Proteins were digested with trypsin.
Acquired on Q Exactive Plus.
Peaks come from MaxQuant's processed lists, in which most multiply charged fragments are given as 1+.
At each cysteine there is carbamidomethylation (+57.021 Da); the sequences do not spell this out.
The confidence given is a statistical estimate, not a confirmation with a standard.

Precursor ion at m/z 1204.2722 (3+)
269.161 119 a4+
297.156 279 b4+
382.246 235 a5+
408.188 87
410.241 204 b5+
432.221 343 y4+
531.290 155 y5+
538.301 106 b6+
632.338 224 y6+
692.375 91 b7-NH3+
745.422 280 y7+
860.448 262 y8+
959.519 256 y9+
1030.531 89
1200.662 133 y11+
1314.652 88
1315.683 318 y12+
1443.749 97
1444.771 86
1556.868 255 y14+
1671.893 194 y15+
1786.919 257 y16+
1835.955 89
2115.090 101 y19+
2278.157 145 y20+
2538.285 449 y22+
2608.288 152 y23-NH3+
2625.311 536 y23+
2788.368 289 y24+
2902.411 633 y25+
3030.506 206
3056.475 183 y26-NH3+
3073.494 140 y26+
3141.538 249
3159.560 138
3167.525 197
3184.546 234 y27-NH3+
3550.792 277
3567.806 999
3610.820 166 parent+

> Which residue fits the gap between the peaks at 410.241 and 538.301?
Difference 128.060, in line with glutamine (Q) (residue mass 128.059).

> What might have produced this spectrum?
{"GPAAIQK(+43.01)NYSPYYNTIDDLKDQIVDLTVGNNK": "strong"}

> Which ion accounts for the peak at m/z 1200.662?
The ion y11+ gives the peak at m/z 1200.662; it corresponds to the last 11 residues (QIVDLTVGNNK), charge 1+.